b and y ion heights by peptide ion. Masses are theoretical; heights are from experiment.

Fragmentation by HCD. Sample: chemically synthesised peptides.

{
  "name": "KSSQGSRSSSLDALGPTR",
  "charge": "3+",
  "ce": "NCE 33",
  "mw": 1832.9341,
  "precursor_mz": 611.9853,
  "mz_values": [175.119, 187.113, 216.134, 272.166, 366.193, 373.219, 430.241, 453.225, 496.741, 543.325, 553.283, 610.797, 614.362, 630.339, 646.315, 673.855, 702.365, 702.857, 729.389, 731.379, 766.395, 809.911, 842.473, 853.427, 929.505, 1016.537, 1103.569],
  "intensity_values": [13.7, 1.1, 6.3, 1.1, 2.1, 6.3, 28.4, 1.1, 2.1, 11.6, 3.2, 13.7, 32.6, 1.1, 7.4, 2.1, 17.9, 13.7, 11.6, 3.2, 11.6, 45.3, 2.1, 100.0, 2.1, 1.1, 2.1],
  "ann": ["y1", "y3(2+)", "b2", "y5(2+)", "b7(2+)", "y3", "y4", "b9(2+)", "b10(2+)", "y5", "b11(2+)", "b12(2+)", "y6", "y12(2+)", "b13(2+)", "y13(2+)", "y14(2+)", "b14(2+)", "y7", "b7", "y15(2+)", "y16(2+)", "y8", "y17(2+)", "y9", "y10", "y11"]
}

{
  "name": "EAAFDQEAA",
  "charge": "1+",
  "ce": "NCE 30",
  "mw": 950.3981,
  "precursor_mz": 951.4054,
  "mz_values": [161.092, 201.087, 272.124, 290.135, 419.193, 534.219, 662.278, 791.321],
  "intensity_values": [15.0, 47.0, 100.0, 9.0, 19.0, 28.0, 29.0, 27.0],
  "ann": ["y2", "b2", "b3", "y3", "b4", "b5", "b6", "b7"]
}

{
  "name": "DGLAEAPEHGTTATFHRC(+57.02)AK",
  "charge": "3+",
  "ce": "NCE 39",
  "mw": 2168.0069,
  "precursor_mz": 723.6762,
  "mz_values": [147.113, 173.056, 218.150, 286.140, 357.177, 378.181, 534.282, 625.309, 654.309, 671.341, 676.310, 693.838, 758.360, 806.886, 818.409, 842.405, 919.457, 942.445, 990.494, 1091.542, 1192.589, 1249.611],
  "intensity_values": [46.0, 25.0, 6.0, 100.0, 22.0, 16.0, 19.0, 20.0, 15.0, 33.0, 13.0, 65.0, 7.0, 44.0, 24.0, 20.0, 32.0, 8.0, 33.0, 33.0, 19.0, 59.0],
  "ann": ["y1", "b2", "y2", "b3", "b4", "y3", "y4", "y11(2+)", "b7", "y5", "b14(2+)", "y12(2+)", "y13(2+)", "y14(2+)", "y6", "y15(2+)", "y7", "y17(2+)", "y8", "y9", "y10", "y11"]
}

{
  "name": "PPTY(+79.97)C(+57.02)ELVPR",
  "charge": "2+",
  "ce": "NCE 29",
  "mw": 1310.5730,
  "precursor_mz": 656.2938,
  "mz_values": [175.119, 195.113, 272.172, 296.160, 371.240, 484.324, 559.241, 607.767, 613.367, 773.397, 828.263, 941.347, 1016.427, 1040.416, 1117.475, 1214.528],
  "intensity_values": [6.0, 2.0, 33.0, 1.0, 8.0, 8.0, 3.0, 100.0, 1.0, 4.0, 5.0, 7.0, 6.0, 19.0, 12.0, 15.0],
  "ann": ["y1", "b2", "y2", "b3", "y3", "y4", "y8(2+)", "y9(2+)", "y5", "y6", "b6", "b7", "y7", "b8", "y8", "y9"]
}

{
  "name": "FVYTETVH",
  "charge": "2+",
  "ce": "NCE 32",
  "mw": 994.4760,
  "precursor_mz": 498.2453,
  "mz_values": [156.077, 247.144, 255.145, 356.193, 375.177, 410.207, 485.235, 586.283, 749.346, 848.415],
  "intensity_values": [100.0, 43.0, 31.0, 21.0, 3.0, 1.0, 20.0, 41.0, 86.0, 8.0],
  "ann": ["y1", "b2", "y2", "y3", "y6(2+)", "b3", "y4", "y5", "y6", "y7"]
}

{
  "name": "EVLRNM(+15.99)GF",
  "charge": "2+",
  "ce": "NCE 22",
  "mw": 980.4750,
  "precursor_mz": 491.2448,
  "mz_values": [166.086, 223.108, 229.118, 342.202, 370.143, 377.189, 380.195, 408.705, 426.723, 484.186, 498.303, 612.346, 640.287, 753.371, 759.382, 816.403, 852.440],
  "intensity_values": [46.9, 60.2, 33.7, 2.0, 12.2, 20.4, 2.0, 9.2, 6.1, 19.4, 7.1, 4.1, 59.2, 100.0, 15.3, 17.3, 2.0],
  "ann": ["y1", "y2", "b2", "b3", "y3", "y6(2+)", "b6(2+)", "b7(2+)", "y7(2+)", "y4", "b4", "b5", "y5", "y6", "b6", "b7", "y7"]
}

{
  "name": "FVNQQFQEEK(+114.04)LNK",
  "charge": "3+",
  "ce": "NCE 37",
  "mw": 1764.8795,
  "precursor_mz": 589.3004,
  "mz_values": [147.113, 247.144, 261.156, 361.187, 374.240, 489.246, 616.378, 617.304, 745.420, 764.373, 874.463, 1002.521, 1149.590],
  "intensity_values": [62.0, 48.0, 100.0, 31.0, 54.0, 22.0, 64.0, 27.0, 50.0, 14.0, 64.0, 28.0, 38.0],
  "ann": ["y1", "b2", "y2", "b3", "y3", "b4", "y4", "b5", "y5", "b6", "y6", "y7", "y8"]
}

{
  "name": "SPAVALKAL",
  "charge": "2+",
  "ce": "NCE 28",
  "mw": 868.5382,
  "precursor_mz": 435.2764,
  "mz_values": [132.102, 185.092, 203.139, 256.129, 307.715, 331.234, 334.211, 355.198, 369.729, 391.760, 426.235, 444.318, 515.355, 539.319, 614.424, 667.414, 685.461, 738.451, 782.513],
  "intensity_values": [21.0, 60.0, 23.0, 78.0, 2.0, 33.0, 6.0, 20.0, 8.0, 100.0, 11.0, 21.0, 70.0, 7.0, 45.0, 20.0, 54.0, 17.0, 3.0],
  "ann": ["y1", "b2", "y2", "b3", "y6(2+)", "y3", "b7(2+)", "b4", "b8(2+)", "y8(2+)", "b5", "y4", "y5", "b6", "y6", "b7", "y7", "b8", "y8"]
}

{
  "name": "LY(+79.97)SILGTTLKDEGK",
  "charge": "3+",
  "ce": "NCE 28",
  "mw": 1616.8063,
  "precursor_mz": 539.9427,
  "mz_values": [147.113, 204.134, 333.177, 357.121, 395.719, 444.153, 448.204, 474.753, 531.295, 557.237, 576.299, 587.838, 631.354, 643.326, 689.383, 727.343, 752.868, 790.430, 891.478, 948.500, 1061.584],
  "intensity_values": [23.0, 34.0, 21.0, 38.0, 15.0, 24.0, 100.0, 23.0, 32.0, 33.0, 26.0, 6.0, 42.0, 22.0, 25.0, 4.0, 26.0, 23.0, 5.0, 37.0, 12.0],
  "ann": ["y1", "y2", "y3", "b2", "y7(2+)", "b3", "y4", "y9(2+)", "y10(2+)", "b4", "y5", "y11(2+)", "y12(2+)", "b11(2+)", "y6", "b6", "y13(2+)", "y7", "y8", "y9", "y10"]
}